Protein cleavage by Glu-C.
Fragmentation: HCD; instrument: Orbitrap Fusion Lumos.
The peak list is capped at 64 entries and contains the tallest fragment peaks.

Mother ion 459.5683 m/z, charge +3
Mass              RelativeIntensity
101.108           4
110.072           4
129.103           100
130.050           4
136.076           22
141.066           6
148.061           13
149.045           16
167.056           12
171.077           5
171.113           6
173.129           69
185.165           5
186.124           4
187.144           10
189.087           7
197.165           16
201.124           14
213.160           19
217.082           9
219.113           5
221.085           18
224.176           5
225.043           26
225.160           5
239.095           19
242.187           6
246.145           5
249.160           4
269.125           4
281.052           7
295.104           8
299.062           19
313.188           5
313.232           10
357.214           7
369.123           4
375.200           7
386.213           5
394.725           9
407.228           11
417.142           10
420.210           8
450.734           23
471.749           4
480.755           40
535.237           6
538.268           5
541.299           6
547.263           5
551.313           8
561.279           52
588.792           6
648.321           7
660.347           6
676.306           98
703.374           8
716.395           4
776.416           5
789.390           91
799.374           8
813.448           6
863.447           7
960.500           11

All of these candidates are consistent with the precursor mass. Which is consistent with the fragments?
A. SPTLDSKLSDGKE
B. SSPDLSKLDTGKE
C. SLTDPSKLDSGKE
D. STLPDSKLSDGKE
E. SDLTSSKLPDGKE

C, which is SLTDPSKLDSGKE.

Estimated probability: 0.99
Annotated peaks: {"148.061": "y1", "420.210": "y4", "535.237": "y5", "648.321": "y6", "776.416": "y7", "863.447": "y8", "960.500": "y9", "480.755": "y9(2+)", "538.268": "y10(2+)", "588.792": "y11(2+)", "201.124": "b2", "130.050": "y1-H2O", "471.749": "y9-H2O(2+)", "173.129": "a2", "313.188": "PSK internal", "357.214": "KLD internal", "541.299": "PSKLD internal", "101.108": "Imm-K"}